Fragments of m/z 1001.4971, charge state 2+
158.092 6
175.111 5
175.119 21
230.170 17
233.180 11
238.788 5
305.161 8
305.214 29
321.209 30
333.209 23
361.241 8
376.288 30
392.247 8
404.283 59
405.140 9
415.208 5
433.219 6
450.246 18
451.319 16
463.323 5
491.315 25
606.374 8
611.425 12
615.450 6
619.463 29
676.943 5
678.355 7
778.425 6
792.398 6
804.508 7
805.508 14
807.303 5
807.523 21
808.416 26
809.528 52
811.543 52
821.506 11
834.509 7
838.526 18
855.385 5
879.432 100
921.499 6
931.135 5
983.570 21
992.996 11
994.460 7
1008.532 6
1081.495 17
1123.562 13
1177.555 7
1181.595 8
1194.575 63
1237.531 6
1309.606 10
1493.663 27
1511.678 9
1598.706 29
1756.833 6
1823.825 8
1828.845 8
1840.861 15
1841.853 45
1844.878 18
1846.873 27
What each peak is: 175.12 [y1 +R], 450.25 [y3 +QF], 678.36 [y5 +VE], 792.40 [y6 +N], 879.43 [y7 +S], 994.46 [y8 +D], 1081.50 [y9 +S], 1194.58 [y10 +I], 1309.61 [y11 +D], 1511.68 [y12 +W(ox)], 1598.71 [y13 +S], 404.28 [b1 +(tmtpro)-V], 491.32 [b2 +S], 808.42 [b4 +W(ox)D], 921.50 [b5 +I], 1008.53 [b6 +S], 1123.56 [b7 +D], 158.09 [y1-NH3], 305.16 [y2-NH3], 433.22 [y3-NH3], 1177.56 [y10-NH3], 1493.66 [y12-H2O], 376.29 [a1], 463.32 [a2], 405.14 [internal SW(ox)D], 305.21 [cleaved tag]
Suggested sequence: (tmtpro)-VSW(ox)DISDSNVEQFR [90%]
PTMs: a TMTpro tag on the N-terminus and oxidation on W3
Formula: C81[13C]7H133N21[15N]2O30
Calculated monoisotopic mass: 2000.9764 Da
Mass error: +1.6 ppm
Matched intensity: 50%
Bond coverage: 11 of 13
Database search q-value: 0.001
Source protein: Collagen alpha-1(XIV) chain (Col14a1, Q80X19)
Residues: 754-767

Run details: Sample: Mus musculus. Digestion enzyme: trypsin. Source instrument: Orbitrap Fusion Lumos.